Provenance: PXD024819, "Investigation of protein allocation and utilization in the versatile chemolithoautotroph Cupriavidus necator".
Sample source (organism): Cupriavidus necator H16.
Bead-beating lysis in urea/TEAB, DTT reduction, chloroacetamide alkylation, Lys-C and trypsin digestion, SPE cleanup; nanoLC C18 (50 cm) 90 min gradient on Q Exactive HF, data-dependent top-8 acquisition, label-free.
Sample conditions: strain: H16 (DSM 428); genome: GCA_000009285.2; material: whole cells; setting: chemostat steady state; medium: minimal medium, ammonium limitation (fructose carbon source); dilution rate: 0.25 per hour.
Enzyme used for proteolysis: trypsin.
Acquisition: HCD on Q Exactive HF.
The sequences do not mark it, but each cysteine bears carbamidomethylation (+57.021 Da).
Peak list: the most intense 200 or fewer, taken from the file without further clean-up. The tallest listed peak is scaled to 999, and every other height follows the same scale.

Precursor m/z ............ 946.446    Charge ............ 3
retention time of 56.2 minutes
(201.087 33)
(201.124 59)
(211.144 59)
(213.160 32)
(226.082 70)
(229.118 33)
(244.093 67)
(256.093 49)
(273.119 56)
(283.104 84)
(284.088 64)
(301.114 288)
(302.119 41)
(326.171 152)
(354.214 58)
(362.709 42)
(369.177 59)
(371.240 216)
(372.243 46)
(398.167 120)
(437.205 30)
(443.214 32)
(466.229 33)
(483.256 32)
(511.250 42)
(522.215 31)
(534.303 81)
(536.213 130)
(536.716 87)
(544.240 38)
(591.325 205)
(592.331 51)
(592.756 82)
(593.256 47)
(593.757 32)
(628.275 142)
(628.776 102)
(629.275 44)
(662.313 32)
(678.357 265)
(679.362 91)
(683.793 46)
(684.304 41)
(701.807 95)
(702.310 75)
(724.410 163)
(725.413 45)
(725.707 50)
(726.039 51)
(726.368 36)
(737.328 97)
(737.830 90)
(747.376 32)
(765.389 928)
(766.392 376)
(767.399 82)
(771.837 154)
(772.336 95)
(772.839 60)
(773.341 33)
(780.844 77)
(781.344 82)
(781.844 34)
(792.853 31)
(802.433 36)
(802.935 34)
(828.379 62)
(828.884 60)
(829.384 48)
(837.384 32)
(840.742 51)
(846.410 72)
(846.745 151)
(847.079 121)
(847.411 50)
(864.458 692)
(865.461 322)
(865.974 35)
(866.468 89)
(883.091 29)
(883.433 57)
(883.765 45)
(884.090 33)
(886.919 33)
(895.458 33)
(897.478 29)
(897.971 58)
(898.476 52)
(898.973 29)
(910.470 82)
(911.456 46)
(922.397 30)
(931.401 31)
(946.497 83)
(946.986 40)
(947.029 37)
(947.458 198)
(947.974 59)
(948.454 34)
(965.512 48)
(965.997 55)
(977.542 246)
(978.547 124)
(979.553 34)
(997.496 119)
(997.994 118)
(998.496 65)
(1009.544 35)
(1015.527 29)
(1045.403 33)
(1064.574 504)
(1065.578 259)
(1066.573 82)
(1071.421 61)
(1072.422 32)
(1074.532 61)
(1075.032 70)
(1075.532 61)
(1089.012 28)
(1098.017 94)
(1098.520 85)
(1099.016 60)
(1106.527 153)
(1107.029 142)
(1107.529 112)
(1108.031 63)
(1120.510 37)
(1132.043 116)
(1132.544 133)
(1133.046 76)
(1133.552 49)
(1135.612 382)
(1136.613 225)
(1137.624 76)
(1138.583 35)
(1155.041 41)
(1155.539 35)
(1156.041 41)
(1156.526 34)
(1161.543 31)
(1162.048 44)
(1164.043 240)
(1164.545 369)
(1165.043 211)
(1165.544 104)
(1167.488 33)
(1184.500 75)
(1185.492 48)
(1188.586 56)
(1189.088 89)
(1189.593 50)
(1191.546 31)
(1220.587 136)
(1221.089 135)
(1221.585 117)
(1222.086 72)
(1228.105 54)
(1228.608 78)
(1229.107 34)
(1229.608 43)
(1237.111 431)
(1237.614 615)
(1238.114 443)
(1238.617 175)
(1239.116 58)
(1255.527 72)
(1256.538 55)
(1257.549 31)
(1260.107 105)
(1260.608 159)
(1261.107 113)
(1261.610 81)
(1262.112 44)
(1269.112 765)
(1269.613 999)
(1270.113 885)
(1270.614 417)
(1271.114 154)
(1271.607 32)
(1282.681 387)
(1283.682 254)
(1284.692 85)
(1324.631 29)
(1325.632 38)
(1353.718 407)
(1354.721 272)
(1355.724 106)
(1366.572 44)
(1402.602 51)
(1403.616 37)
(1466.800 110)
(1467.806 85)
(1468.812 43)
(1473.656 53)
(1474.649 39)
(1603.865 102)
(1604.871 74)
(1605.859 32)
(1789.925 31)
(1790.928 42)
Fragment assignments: 201.12 SL internal; 211.14 PL internal; 213.16 LV internal; 229.12 LD internal; 244.09 DQ internal; 273.12 a3; 283.10 b3-18; 284.09 b3-17; 301.11 b3; 302.12 b3+i; 326.17 PLD internal; 354.21 y3-17; 371.24 y3; 372.24 y3+i; 398.17 b4; 483.26 a5; 511.25 b5; 534.30 y4; 544.24 PLDW[Dioxidation] internal; 591.33 y5; 592.33 y5+i; 678.36 y6; 679.36 y6+i; 747.38 y7-18; 765.39 y7; 766.39 y7+i; 767.40 y7+2i; 802.43 y15^2; 802.94 y15^2+i; 846.41 y23^3; 846.75 y23^3+i; 847.08 y23^3+2i; 847.41 y23^3+3i; 864.46 y8; 865.46 y8+i; 866.47 y8+2i; 895.46 y17^2; 977.54 y9; 978.55 y9+i; 979.55 y9+2i; 997.50 y19^2; 997.99 y19^2+i; 998.50 y19^2+2i; 1064.57 y10; 1065.58 y10+i; 1066.57 y10+2i; 1074.53 y20-64^2; 1075.03 y20-64^2+i; 1075.53 y20-64^2+2i; 1098.02 y20-17^2; 1098.52 y20-17^2+i; 1099.02 y20-17^2+2i; 1106.53 y20^2; 1107.03 y20^2+i; 1107.53 y20^2+2i; 1108.03 y20^2+3i; 1132.04 y21-64^2; 1132.54 y21-64^2+i; 1133.05 y21-64^2+2i; 1133.55 y21-64^2+3i; 1135.61 y11; 1136.61 y11+i; 1137.62 y11+2i; 1155.04 y21-18^2; 1155.54 y21-18^2+i; 1156.04 y21-18^2+2i; 1164.04 y21^2; 1164.55 y21^2+i; 1165.04 y21^2+2i; 1165.54 y21^2+3i; 1188.59 y22-64^2; 1189.09 y22-64^2+i; 1189.59 y22-64^2+2i; 1220.59 y22^2; 1221.09 y22^2+i; 1221.59 y22^2+2i; 1222.09 y22^2+3i; 1237.11 y23-64^2; 1237.61 y23-64^2+i; 1238.11 y23-64^2+2i; 1238.62 y23-64^2+3i; 1260.11 y23-18^2; 1260.61 y23-18^2+i; 1261.11 y23-18^2+2i; 1261.61 y23-18^2+3i; 1269.11 y23^2; 1269.61 y23^2+i; 1270.11 y23^2+2i; 1270.61 y23^2+3i; 1282.68 y12; 1283.68 y12+i; 1284.69 y12+2i; 1324.63 y24-17^2; 1353.72 y13; 1354.72 y13+i; 1355.72 y13+2i; 1466.80 y14; 1467.81 y14+i; 1468.81 y14+2i; 1603.87 y15; 1604.87 y15+i; 1789.93 y17; 1790.93 y17+i
Best match: GDQPLDW[Dioxidation]GM[Oxidation]GEHLAFASLVSSGYPVR
Assignment confidence: 90%
PTMs: dioxidation on W7 and oxidation on M9; Formula: C125H185N33O41S; Calculated mass: 2836.3126 Da; Intensity explained: 77%; Backbone bonds with an ion: 19 of 25; Protein match: 2-oxoglutarate dehydrogenase E1 component (odhA, Q59106); Location: 593-618; Measured neutral mass: 2836.316 Da